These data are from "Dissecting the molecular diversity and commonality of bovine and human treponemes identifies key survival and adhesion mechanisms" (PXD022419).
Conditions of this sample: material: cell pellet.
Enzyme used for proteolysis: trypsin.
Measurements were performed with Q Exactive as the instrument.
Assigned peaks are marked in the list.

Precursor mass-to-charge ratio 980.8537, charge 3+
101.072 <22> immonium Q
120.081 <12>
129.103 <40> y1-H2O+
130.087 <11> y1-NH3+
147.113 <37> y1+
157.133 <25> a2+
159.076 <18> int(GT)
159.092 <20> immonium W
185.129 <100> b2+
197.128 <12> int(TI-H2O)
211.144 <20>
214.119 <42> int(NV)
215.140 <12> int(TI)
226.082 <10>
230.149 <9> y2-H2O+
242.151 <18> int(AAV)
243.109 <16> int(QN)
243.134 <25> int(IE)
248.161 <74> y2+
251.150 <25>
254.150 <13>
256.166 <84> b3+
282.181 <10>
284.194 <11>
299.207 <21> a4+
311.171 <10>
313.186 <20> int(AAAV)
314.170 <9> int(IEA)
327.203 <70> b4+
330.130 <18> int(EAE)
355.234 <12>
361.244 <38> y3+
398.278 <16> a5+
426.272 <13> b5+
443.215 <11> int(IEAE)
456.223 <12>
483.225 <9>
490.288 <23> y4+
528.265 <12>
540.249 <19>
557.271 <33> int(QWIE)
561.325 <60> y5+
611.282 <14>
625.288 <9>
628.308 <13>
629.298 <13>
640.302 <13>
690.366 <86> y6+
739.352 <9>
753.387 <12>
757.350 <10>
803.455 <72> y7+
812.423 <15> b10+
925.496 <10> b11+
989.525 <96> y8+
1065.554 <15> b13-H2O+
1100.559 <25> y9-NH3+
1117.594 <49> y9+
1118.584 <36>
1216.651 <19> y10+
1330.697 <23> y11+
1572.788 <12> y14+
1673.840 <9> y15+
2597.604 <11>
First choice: LAAAVSNAGGLGTIATGGQNVQWIEAEITK
How sure: very strong, 99%
Modified residues: none; Elemental formula: C128H210N36O43; Calculated mass: 2939.5352 Da; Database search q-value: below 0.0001; Neutral mass: 2939.539 Da; Residues the ladder does not order: L1-A2, S6-G10, G12-A15, G17-Q19